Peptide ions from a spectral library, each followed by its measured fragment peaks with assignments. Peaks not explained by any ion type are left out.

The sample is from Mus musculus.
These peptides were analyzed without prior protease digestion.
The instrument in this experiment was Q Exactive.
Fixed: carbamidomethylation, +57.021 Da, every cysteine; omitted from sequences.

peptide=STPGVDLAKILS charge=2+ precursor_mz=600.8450
> peak_mz:106.05 rel:4 assignment:y1
> peak_mz:161.09 rel:11 assignment:a2
> peak_mz:189.09 rel:11 assignment:b2
> peak_mz:201.12 rel:13 assignment:y2-H2O
> peak_mz:219.13 rel:11 assignment:y2
> peak_mz:254.15 rel:9 assignment:internal PGV
> peak_mz:300.15 rel:7 assignment:internal DLA
> peak_mz:355.27 rel:5 assignment:internal KIL
> peak_mz:369.17 rel:13 assignment:internal PGVD
> peak_mz:426.30 rel:3 assignment:internal LAKI
> peak_mz:428.25 rel:2 assignment:internal DLAK
> peak_mz:460.31 rel:2 assignment:y4
> peak_mz:482.26 rel:8 assignment:internal PGVDL
> peak_mz:482.77 rel:2 assignment:b10-H2O++
> peak_mz:498.30 rel:2 assignment:y10-NH3++
> peak_mz:531.35 rel:5 assignment:y5
> peak_mz:759.46 rel:11 assignment:y7
> peak_mz:858.51 rel:2 assignment:y8
> peak_mz:915.54 rel:6 assignment:y9
> peak_mz:982.54 rel:5 assignment:b10
> peak_mz:994.58 rel:4 assignment:y10-H2O
> peak_mz:1012.59 rel:100 assignment:y10
P(correct): 99%

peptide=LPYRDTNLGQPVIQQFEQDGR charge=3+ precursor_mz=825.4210
> peak_mz:101.07 rel:13 assignment:immonium Q
> peak_mz:102.06 rel:5 assignment:immonium E
> peak_mz:120.08 rel:26 assignment:immonium F
> peak_mz:136.08 rel:19 assignment:immonium Y
> peak_mz:169.13 rel:18 assignment:internal PV-CO
> peak_mz:183.15 rel:7 assignment:a2
> peak_mz:197.13 rel:20 assignment:internal PV
> peak_mz:211.14 rel:6 assignment:b2
> peak_mz:216.10 rel:3 assignment:internal TN
> peak_mz:226.12 rel:5 assignment:internal QP
> peak_mz:232.14 rel:13 assignment:y2
> peak_mz:242.15 rel:6 assignment:internal IQ
> peak_mz:244.09 rel:3 assignment:internal QD
> peak_mz:310.21 rel:3 assignment:internal PVI
> peak_mz:347.17 rel:3 assignment:y3
> peak_mz:475.22 rel:3 assignment:y4
> peak_mz:604.26 rel:3 assignment:y5
> peak_mz:751.33 rel:24 assignment:y6
> peak_mz:860.42 rel:12 assignment:b7
> peak_mz:879.39 rel:18 assignment:y7
> peak_mz:927.48 rel:3 assignment:b16-NH3++
> peak_mz:956.49 rel:8 assignment:b8-NH3
> peak_mz:973.51 rel:6 assignment:b8
> peak_mz:989.45 rel:5 assignment:y8-H2O
> peak_mz:990.42 rel:8 assignment:y8-NH3
> peak_mz:1007.45 rel:32 assignment:y8
> peak_mz:1030.54 rel:11 assignment:b9
> peak_mz:1120.53 rel:33 assignment:y9
> peak_mz:1158.59 rel:76 assignment:b10
> peak_mz:1255.64 rel:10 assignment:b11
> peak_mz:1316.67 rel:100 assignment:y11
> peak_mz:1354.71 rel:9 assignment:b12
P(correct): 99%

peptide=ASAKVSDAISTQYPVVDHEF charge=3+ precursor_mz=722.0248
> peak_mz:101.07 rel:18 assignment:immonium Q
> peak_mz:102.06 rel:9 assignment:immonium E
> peak_mz:110.07 rel:33 assignment:immonium H
> peak_mz:120.08 rel:46 assignment:immonium F
> peak_mz:136.08 rel:51 assignment:immonium Y
> peak_mz:166.09 rel:6 assignment:y1
> peak_mz:169.13 rel:9 assignment:internal PV-CO
> peak_mz:171.08 rel:5 assignment:internal ST-H2O
> peak_mz:189.09 rel:14 assignment:internal ST
> peak_mz:197.13 rel:16 assignment:internal PV
> peak_mz:201.12 rel:5 assignment:internal IS
> peak_mz:212.10 rel:8 assignment:b3-H2O
> peak_mz:230.11 rel:20 assignment:b3
> peak_mz:253.09 rel:9 assignment:internal DH
> peak_mz:267.11 rel:4 assignment:internal HE
> peak_mz:277.12 rel:4 assignment:y2-H2O
> peak_mz:299.13 rel:9 assignment:internal STQ-H2O
> peak_mz:317.15 rel:9 assignment:internal STQ
> peak_mz:358.21 rel:4 assignment:b4
> peak_mz:411.22 rel:4 assignment:internal PVVD
> peak_mz:421.70 rel:24 assignment:y7++
> peak_mz:432.19 rel:21 assignment:y3
> peak_mz:457.28 rel:5 assignment:b5
> peak_mz:481.20 rel:7 assignment:internal VDHE
> peak_mz:507.27 rel:10 assignment:b11-H2O++
> peak_mz:547.21 rel:17 assignment:y4
> peak_mz:548.28 rel:16 assignment:internal PVVDH
> peak_mz:646.28 rel:18 assignment:y5
> peak_mz:659.33 rel:13 assignment:b7
> peak_mz:661.83 rel:9 assignment:b13++
> peak_mz:677.32 rel:24 assignment:internal PVVDHE
> peak_mz:712.37 rel:5 assignment:b8-H2O
> peak_mz:730.37 rel:99 assignment:b8
> peak_mz:842.40 rel:100 assignment:y7
> peak_mz:843.45 rel:10 assignment:b9
> peak_mz:912.48 rel:10 assignment:b10-H2O
> peak_mz:930.48 rel:19 assignment:b10
> peak_mz:1005.46 rel:53 assignment:y8
> peak_mz:1116.50 rel:4 assignment:y9-NH3
> peak_mz:1159.59 rel:5 assignment:b12
P(correct): 99%

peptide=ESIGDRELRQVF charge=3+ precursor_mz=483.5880
> peak_mz:101.07 rel:2 assignment:immonium Q
> peak_mz:102.06 rel:6 assignment:a1
> peak_mz:120.08 rel:35 assignment:immonium F
> peak_mz:166.09 rel:10 assignment:y1
> peak_mz:173.13 rel:5 assignment:internal SI-CO
> peak_mz:189.09 rel:2 assignment:a2
> peak_mz:199.07 rel:2 assignment:b2-H2O
> peak_mz:201.12 rel:2 assignment:internal SI
> peak_mz:217.08 rel:1 assignment:b2
> peak_mz:474.28 rel:6 assignment:y7++
> peak_mz:531.79 rel:3 assignment:y8++
> peak_mz:1038.53 rel:10 assignment:b9-H2O
> peak_mz:1101.59 rel:2 assignment:y9-H2O
> peak_mz:1102.56 rel:5 assignment:y9-NH3
> peak_mz:1119.59 rel:100 assignment:y9
> peak_mz:1166.59 rel:22 assignment:b10-H2O
> peak_mz:1232.67 rel:24 assignment:y10
> peak_mz:1265.66 rel:12 assignment:b11-H2O
> peak_mz:1319.71 rel:12 assignment:y11
P(correct): 99%